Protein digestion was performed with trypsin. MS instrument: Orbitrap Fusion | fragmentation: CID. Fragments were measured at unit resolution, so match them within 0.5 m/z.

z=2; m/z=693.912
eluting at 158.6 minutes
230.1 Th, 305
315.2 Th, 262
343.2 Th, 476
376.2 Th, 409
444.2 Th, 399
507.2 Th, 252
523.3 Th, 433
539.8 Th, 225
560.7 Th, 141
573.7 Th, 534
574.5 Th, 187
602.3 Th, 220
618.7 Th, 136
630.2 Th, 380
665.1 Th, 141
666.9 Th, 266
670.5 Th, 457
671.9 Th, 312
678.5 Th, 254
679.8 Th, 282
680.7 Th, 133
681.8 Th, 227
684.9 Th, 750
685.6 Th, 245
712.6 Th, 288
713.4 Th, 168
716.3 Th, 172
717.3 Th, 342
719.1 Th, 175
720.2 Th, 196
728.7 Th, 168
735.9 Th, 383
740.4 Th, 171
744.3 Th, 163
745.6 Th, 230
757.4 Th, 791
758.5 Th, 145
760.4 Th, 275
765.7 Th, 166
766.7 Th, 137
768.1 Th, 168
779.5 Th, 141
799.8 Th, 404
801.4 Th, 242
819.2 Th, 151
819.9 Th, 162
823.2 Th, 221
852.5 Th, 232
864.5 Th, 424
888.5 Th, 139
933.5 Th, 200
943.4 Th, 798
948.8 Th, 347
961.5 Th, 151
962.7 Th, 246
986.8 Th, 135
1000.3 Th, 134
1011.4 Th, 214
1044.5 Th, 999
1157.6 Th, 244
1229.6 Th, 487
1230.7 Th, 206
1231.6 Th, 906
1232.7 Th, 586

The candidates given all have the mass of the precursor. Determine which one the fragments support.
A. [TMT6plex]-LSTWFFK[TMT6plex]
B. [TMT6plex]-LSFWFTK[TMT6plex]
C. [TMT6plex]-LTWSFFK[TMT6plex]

Select C ([TMT6plex]-LTWSFFK[TMT6plex]). b and y ions matched to peaks: 8 for A, 5 for B and 12 for C.

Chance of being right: 0.99
Fragment assignments:
* 376.2 = y1
* 523.3 = y2
* 670.5 = y3
* 757.4 = y4
* 943.4 = y5
* 1044.5 = y6
* 343.2 = b1
* 444.2 = b2
* 630.2 = b3
* 717.3 = b4
* 864.5 = b5
* 1011.4 = b6
* 315.2 = a1
* 602.3 = a3
* 684.9 = precursor-H2O²⁺
* 758.5 = y4+i